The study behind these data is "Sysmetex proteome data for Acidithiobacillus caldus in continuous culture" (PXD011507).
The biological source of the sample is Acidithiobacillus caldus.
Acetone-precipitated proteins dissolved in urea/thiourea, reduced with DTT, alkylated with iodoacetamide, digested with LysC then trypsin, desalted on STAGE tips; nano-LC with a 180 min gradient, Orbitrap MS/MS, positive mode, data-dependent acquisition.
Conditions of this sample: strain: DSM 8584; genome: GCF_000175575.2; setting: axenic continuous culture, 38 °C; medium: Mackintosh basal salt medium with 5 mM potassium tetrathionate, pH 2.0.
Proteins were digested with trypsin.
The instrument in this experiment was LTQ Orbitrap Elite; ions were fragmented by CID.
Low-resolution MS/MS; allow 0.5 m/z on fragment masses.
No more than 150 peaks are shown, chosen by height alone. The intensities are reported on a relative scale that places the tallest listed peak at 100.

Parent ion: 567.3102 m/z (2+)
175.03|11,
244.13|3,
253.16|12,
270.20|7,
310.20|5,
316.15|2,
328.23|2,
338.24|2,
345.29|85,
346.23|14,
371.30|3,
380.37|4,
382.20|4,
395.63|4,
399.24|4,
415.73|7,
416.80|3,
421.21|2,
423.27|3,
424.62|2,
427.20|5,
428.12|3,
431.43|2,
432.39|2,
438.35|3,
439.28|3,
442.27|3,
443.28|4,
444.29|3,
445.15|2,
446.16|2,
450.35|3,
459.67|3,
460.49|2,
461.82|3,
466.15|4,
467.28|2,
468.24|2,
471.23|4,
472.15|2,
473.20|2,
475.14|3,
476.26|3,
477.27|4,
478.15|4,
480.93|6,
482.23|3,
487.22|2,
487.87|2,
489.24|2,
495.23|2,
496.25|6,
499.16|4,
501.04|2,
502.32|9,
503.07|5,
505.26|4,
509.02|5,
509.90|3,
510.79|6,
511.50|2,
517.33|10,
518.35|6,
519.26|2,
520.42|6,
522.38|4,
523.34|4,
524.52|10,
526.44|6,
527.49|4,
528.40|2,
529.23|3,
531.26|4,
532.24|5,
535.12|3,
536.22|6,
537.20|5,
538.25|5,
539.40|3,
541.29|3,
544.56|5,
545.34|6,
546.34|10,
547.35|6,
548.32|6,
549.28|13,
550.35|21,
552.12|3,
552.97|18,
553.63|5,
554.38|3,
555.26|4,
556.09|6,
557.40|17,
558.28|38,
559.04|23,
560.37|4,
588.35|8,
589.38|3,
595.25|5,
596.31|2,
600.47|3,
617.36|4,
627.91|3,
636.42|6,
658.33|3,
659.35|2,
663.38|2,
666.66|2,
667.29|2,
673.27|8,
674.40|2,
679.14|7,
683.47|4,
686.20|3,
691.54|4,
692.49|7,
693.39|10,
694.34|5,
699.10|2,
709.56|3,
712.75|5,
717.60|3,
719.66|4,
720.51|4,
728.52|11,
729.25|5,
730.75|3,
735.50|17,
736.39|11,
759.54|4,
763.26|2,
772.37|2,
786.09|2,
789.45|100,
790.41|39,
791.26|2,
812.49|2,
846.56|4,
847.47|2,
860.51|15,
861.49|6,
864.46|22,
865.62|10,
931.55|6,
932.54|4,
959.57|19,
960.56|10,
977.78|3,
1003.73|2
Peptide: IREFAGDAVR [0.99]
Formula: C49H80N16O15 | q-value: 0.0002
Annotation: 789.45 b7, 345.29 y3, 790.41 b7 iso1, 558.28 p-H2O^2+, 864.46 y8, 959.57 b9, 735.50 y7, 860.51 b8, 253.16 b2-NH3, 175.03 y1, 546.34 b4, 517.33 y5, 960.56 b9 iso1, 865.62 y8 iso1, 588.35 y6, 270.20 b2, 861.49 b8 iso1, 399.24 b3, 617.36 b5, 371.30 a3, 772.37 b7-NH3